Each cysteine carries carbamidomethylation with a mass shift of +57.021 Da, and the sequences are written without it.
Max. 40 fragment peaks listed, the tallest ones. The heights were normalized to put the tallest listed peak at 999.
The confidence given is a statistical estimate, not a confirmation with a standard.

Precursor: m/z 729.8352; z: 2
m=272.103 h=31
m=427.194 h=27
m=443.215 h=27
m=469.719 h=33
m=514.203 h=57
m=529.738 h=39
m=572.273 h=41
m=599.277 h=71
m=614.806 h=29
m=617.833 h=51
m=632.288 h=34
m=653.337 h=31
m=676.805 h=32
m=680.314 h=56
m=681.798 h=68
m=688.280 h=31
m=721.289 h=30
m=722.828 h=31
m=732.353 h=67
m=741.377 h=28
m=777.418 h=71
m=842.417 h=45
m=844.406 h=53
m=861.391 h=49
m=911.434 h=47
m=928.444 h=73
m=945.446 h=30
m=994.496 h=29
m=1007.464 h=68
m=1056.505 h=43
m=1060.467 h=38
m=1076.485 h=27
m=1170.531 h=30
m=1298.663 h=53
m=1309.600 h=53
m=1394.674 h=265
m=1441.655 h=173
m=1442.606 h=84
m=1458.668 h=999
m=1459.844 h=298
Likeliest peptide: CKNQSLEFSAM[Oxidation]K
Reliability: 90%
Mass error: -5.8 ppm | Share of listed intensity explained: 47% | Bond coverage: 6 of 11 | Observed mass: 1457.656 Da | Residues whose order the peaks leave open: S5-E7, S9-K12
Ion assignments: [(272.103, "b(2)-NH3"), (514.203, "b(4)-NH3"), (599.277, "y(5)"), (777.418, "y(7)-CH4SO"), (911.434, "y(8)-NH3"), (928.444, "y(8)"), (1007.464, "b(8)"), (1056.505, "y(9)"), (1076.485, "b(9)-H2O"), (1170.531, "y(10)"), (1298.663, "y(11)"), (1458.668, "p")]

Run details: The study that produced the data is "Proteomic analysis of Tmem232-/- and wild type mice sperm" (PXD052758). Source organism: Mus musculus. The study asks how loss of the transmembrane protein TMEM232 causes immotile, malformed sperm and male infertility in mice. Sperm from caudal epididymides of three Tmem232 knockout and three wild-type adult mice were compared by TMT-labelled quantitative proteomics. Sample details: material: sperm from caudal epididymis; time: 8 weeks old; multiplexed genotypes: Tmem232 knockout and wild type. Proteolytic enzyme: trypsin. Source instrument: timsTOF Pro. Charge deconvolution was applied to those fragments whose charge was readable.